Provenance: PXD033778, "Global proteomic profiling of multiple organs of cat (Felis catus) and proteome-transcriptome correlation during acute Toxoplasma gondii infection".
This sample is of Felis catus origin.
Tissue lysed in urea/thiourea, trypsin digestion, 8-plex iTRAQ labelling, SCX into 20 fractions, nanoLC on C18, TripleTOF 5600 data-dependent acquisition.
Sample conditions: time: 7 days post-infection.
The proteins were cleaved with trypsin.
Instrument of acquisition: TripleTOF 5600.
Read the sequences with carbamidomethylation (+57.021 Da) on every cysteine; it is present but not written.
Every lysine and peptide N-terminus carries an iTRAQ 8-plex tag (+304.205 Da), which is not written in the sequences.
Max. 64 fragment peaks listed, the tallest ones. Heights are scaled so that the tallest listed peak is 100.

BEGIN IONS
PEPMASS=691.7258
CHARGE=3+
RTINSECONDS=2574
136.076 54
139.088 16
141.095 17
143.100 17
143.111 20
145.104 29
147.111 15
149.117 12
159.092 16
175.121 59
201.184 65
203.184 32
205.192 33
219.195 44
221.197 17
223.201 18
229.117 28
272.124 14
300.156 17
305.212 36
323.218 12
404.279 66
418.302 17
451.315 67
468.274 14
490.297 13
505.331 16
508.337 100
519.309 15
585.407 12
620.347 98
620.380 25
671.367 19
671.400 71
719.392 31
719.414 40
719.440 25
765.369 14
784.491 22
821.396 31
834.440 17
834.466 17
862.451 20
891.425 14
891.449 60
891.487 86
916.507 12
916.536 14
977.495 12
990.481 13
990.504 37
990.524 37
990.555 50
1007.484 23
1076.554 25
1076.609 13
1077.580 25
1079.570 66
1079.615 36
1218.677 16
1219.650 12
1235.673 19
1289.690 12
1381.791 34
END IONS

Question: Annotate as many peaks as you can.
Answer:
| m/z | ion |
|---|---|
| 136.076 | imm. Y |
| 272.124 | int. VDG |
| 300.156 | int. LDA |
| 305.212 | intact tag |
| 404.279 | b1 |
| 451.315 | y1 |
| 505.331 | b2 |
| 508.337 | y2 |
| 620.347 | b3 |
| 671.400 | y3 |
| 719.414 | b4 |
| 784.491 | y4 |
| 834.440 | b5 |
| 891.487 | b6 |
| 990.555 | b7 |
| 1289.690 | b10 |

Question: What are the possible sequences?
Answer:
#1 VTDVDGVLDALYGK, near certain, 99%

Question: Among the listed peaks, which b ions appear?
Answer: b1, b2, b3, b4, b5, b6, b7 and b10.